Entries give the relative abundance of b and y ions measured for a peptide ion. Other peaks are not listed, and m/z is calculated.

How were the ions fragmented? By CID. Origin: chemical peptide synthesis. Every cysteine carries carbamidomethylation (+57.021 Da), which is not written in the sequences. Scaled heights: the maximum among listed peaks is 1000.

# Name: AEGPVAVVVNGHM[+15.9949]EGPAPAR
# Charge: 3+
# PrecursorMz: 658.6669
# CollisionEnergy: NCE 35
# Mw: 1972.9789
201.087=30 = b2
343.209=20 = y3
454.230=30 = b5
491.232=20 = y9(2+)
511.299=30 = y5
519.743=50 = y10(2+)
525.267=60 = b6
568.320=30 = y6
576.764=60 = y11(2+)
624.335=60 = b7
626.299=160 = y12(2+)
675.833=370 = y13(2+)
703.840=10 = b14(2+)
723.404=30 = b8
725.367=480 = y14(2+)
732.351=20 = b15(2+)
760.886=350 = y15(2+)
810.420=60 = y16(2+)
822.472=20 = b9
858.946=150 = y17(2+)
887.457=1000 = y18(2+)
951.978=10 = y19(2+)

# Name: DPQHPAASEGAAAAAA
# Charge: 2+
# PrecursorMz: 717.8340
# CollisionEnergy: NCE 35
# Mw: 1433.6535
531.236=10 = b11(2+)
566.755=30 = b12(2+)
602.273=200 = b13(2+)
611.794=10 = y14(2+)
637.792=760 = b14(2+)
646.294=10 = b6
660.321=20 = y15(2+)
673.310=1000 = b15(2+)
957.464=10 = y12
1061.465=20 = b11
1132.502=30 = b12
1203.539=30 = b13

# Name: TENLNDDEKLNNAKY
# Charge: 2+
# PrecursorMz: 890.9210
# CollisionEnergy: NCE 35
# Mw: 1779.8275
310.176=190 = y2
345.140=190 = b3
381.213=100 = y3
458.225=210 = b4
495.256=140 = y4
547.777=10 = y9(2+)
572.267=190 = b5
586.775=20 = b10(2+)
605.291=20 = y10(2+)
609.299=410 = y5
643.797=30 = b11(2+)
662.312=130 = y11(2+)
687.294=250 = b6
700.818=60 = b12(2+)
718.854=220 = y12(2+)
722.383=500 = y6
736.337=370 = b13(2+)
775.876=1000 = y13(2+)
800.384=220 = b14(2+)
802.321=370 = b7
840.397=60 = y14(2+)
850.478=460 = y7
931.364=170 = b8
979.521=990 = y8
1059.459=190 = b9
1094.548=660 = y9
1172.543=540 = b10
1209.575=480 = y10
1286.586=340 = b11
1323.618=780 = y11
1400.629=260 = b12
1436.702=220 = y12
1471.666=630 = b13
1550.745=80 = y13

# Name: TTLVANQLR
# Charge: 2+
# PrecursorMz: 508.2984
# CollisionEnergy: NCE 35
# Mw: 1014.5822
175.119=120 = y1
203.103=120 = b2
288.203=160 = y2
316.187=180 = b3
350.709=10 = y6(2+)
407.251=500 = y7(2+)
415.255=320 = b4
416.262=130 = y3
457.775=30 = y8(2+)
486.292=180 = b5
530.305=370 = y4
600.335=30 = b6
601.342=1000 = y5
700.410=630 = y6
728.394=70 = b7
813.494=490 = y7
841.478=90 = b8

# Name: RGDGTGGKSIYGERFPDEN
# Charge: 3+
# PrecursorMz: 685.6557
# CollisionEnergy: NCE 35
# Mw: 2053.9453
244.117=42 = b5(2+)
262.103=14 = y2
329.157=268 = b3
365.186=42 = b8(2+)
377.130=28 = y3
386.178=42 = b4
408.702=282 = b9(2+)
465.244=225 = b10(2+)
474.183=268 = y4
482.212=28 = y8(2+)
487.226=99 = b5
544.247=155 = b6
546.775=127 = b11(2+)
563.744=70 = y9(2+)
575.286=42 = b12(2+)
601.269=549 = b7
620.286=42 = y10(2+)
621.251=211 = y5
639.807=99 = b13(2+)
663.802=14 = y11(2+)
717.858=620 = b14(2+)
727.849=28 = y12(2+)
729.364=732 = b8
777.353=465 = y6
791.392=930 = b15(2+)
816.396=70 = b9
835.394=14 = y15(2+)
839.918=70 = b16(2+)
863.905=268 = y16(2+)
897.432=789 = b17(2+)
906.395=141 = y7
921.419=14 = y17(2+)
929.480=56 = b10
949.929=56 = y18(2+)
961.953=915 = b18(2+)
963.417=1000 = y8
1126.480=817 = y9
1239.564=99 = y10
1326.596=127 = y11

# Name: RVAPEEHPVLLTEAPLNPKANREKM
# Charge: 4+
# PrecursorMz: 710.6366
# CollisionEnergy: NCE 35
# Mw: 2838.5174
325.180=43 = y8(3+)
327.214=32 = b3
410.209=298 = b7(2+)
424.267=21 = b4
438.740=11 = y7(2+)
458.735=85 = b8(2+)
487.266=181 = y8(2+)
508.270=309 = b9(2+)
514.947=11 = b14(3+)
544.287=74 = y9(2+)
553.309=362 = b5
563.297=11 = y4
564.812=575 = b10(2+)
571.310=11 = y15(3+)
600.830=32 = y10(2+)
609.005=32 = y16(3+)
621.354=309 = b11(2+)
623.007=96 = b17(3+)
642.028=43 = y17(3+)
649.356=138 = y11(2+)
655.358=43 = b18(3+)
671.878=53 = b12(2+)
674.379=458 = y18(3+)
677.340=74 = y5
682.352=309 = b6
684.874=223 = y12(2+)
698.057=21 = b19(3+)
720.065=32 = y19(3+)
736.399=202 = b13(2+)
748.377=128 = y6
749.396=298 = y13(2+)
759.750=11 = b21(3+)
763.079=298 = y20(3+)
771.917=330 = b14(2+)
799.920=702 = y14(2+)
806.093=11 = y21(3+)
811.784=43 = b22(3+)
819.411=809 = b7
820.444=383 = b15(2+)
838.444=53 = y22(3+)
854.798=32 = b23(3+)
856.462=660 = y15(2+)
862.123=21 = y23(3+)
876.472=64 = y7
895.146=43 = y24(3+)
897.496=11 = b24(3+)
913.004=1000 = y16(2+)
916.464=11 = b8
934.007=181 = b17(2+)
962.538=170 = y17(2+)
973.525=234 = y8
982.534=21 = b18(2+)
1011.064=755 = y18(2+)
1015.532=32 = b9
1087.568=53 = y9
1128.616=21 = b10
1241.700=11 = b11
1297.704=53 = y11
1368.742=11 = y12
1542.828=21 = b14

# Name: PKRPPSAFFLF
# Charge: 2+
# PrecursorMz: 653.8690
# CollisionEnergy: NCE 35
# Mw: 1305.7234
279.170=20 = y2
382.256=30 = b3
426.239=10 = y3
514.787=260 = b9(2+)
571.329=1000 = b10(2+)
573.307=20 = y4
576.362=30 = b5
605.343=40 = y10(2+)
644.344=150 = y5
734.431=20 = b7
881.499=60 = b8
925.482=50 = y8
1028.568=90 = b9
1081.583=30 = y9
1141.652=30 = b10

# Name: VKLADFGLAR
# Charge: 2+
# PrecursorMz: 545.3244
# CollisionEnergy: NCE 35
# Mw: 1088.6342
175.119=50 = y1
228.171=190 = b2
246.156=20 = y2
337.697=10 = b6(2+)
341.255=190 = b3
359.240=20 = y3
412.292=50 = b4
416.262=110 = y4
422.750=10 = b8(2+)
431.743=20 = y8(2+)
458.269=20 = b9(2+)
495.790=300 = y9(2+)
527.319=420 = b5
563.330=390 = y5
674.387=40 = b6
678.357=220 = y6
731.409=20 = b7
749.394=440 = y7
844.493=30 = b8
862.478=1000 = y8
915.530=40 = b9

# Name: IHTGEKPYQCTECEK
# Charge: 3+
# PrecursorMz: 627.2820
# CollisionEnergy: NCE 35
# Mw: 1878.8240
251.150=422 = b2
352.198=36 = b3
436.186=48 = y3
565.229=24 = y4
607.785=120 = b10(2+)
666.357=48 = b6
671.792=72 = y10(2+)
736.313=24 = y11(2+)
764.824=385 = y12(2+)
815.348=1000 = y13(2+)
826.307=96 = y6
867.367=84 = b14(2+)
883.877=12 = y14(2+)
954.366=36 = y7
1214.562=96 = b10

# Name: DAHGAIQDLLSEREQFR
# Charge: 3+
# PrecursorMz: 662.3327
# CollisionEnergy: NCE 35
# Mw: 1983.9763
324.130=54 = b3
368.198=27 = y5(2+)
381.152=14 = b4
450.246=14 = y3
452.189=27 = b5
565.273=27 = b6
589.320=162 = y9(2+)
646.833=27 = y10(2+)
710.863=41 = y11(2+)
767.405=162 = y12(2+)
768.376=54 = b14(2+)
802.923=189 = y13(2+)
808.358=54 = b8
831.434=1000 = y14(2+)
832.405=297 = b15(2+)
899.963=41 = y15(2+)